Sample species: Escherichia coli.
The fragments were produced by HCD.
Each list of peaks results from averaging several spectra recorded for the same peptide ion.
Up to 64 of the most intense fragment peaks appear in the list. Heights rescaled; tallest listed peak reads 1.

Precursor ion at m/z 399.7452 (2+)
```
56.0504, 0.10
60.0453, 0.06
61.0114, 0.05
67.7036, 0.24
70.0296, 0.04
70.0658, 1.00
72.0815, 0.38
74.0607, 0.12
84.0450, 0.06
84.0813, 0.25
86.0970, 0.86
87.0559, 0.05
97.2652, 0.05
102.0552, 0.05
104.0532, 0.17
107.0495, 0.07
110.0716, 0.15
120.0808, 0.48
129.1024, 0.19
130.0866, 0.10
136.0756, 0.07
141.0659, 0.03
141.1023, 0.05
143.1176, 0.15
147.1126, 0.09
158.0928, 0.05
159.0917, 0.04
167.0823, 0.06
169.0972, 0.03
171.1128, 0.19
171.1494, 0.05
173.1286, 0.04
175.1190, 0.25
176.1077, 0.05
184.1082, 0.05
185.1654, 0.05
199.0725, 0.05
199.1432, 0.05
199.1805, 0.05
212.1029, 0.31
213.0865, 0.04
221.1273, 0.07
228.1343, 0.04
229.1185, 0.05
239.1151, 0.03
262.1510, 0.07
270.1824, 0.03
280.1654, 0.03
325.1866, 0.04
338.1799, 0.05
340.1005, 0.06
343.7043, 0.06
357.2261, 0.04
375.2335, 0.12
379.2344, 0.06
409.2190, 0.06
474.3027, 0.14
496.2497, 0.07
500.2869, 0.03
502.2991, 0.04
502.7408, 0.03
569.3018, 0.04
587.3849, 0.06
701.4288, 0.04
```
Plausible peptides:
1. PNIVLSR (99%)
Share of listed intensity explained: 47% | Protein match: N-acetylgalactosamine-specific phosphotransferase enzyme IIB component 2 (agaV, P42904) | Species: Escherichia coli | Order taken from the database: none
Ion assignments:
175.1190  y1
262.1510  y2
375.2335  y3
474.3027  y4
587.3849  y5
701.4288  y6
212.1029  b2
325.1866  b3
158.0928  y1-NH3
357.2261  y3-H2O
184.1082  a2
228.1343  int(NI)
60.0453  immonium S
70.0658  immonium P
72.0815  immonium V
86.0970  immonium L/I
87.0559  immonium N